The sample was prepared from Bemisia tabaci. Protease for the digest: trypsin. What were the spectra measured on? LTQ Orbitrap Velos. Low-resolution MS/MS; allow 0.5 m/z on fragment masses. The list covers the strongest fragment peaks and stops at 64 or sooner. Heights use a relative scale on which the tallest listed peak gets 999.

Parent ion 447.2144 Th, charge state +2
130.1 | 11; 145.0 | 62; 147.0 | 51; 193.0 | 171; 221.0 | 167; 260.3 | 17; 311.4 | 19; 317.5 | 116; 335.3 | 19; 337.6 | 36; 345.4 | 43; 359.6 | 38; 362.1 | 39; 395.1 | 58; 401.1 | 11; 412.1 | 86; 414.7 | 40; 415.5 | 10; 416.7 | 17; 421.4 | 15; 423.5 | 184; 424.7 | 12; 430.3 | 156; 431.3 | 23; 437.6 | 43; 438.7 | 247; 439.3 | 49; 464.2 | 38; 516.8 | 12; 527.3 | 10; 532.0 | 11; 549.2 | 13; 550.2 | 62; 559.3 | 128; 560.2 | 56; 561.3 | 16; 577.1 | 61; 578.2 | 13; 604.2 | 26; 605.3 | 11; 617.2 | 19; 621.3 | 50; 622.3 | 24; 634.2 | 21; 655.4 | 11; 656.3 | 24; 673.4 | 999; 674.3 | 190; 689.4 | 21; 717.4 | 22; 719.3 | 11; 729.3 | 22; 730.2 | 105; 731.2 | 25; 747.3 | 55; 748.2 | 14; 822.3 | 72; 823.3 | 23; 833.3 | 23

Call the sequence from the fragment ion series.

Converting the precursor at m/z 447.2144 (2+) to neutral mass gives 892.414 Da.

y ladder from the C-terminus, baseline water + proton = 19.018:
y1 147.0: +128.0 = K/Q
y(n) 430.3: +283.3 = possibly P + W (order not shown)
y(n) 559.3: +129.0 = E
y(n) 673.4: +114.1 = N
y(n) 822.3: +148.9 = C(+45.99)
The gap from the last y ion to the whole peptide (MH+) is 71.1, which corresponds to A

Starting from a proton (1.007), the b series reads from the N-terminus:
b2 221.0: +220.0 = possibly A + C(+45.99), or G + Y (order not shown)
b4 464.2: +243.2 = possibly D + K/Q, or E + N, or G + W, or R + S (order not shown)
b5 577.1: +112.9 = L/I
b6 634.2: +57.1 = G
b7 747.3: +113.1 = L/I
MH+ - H2O - last b ion: 128.1 = K/Q

Peptide matched to the spectrum: AC(mmts)NELGIK, computed mass 892.415 Da. Caveat: nothing in these steps tells L from I or K from Q.

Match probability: 99%
Identified fragments:
mz,ion
147.0,y1
193.0,a2
221.0,b2
412.1,y7^2+
430.3,y4
431.3,y4 isotope
464.2,b4
559.3,y5
577.1,b5
578.2,b5 isotope
634.2,b6
656.3,y6-NH3
673.4,y6
674.3,y6 isotope
729.3,b7-H2O
730.2,b7-NH3
731.2,b7-NH3 isotope
747.3,b7
748.2,b7 isotope
822.3,y7
823.3,y7 isotope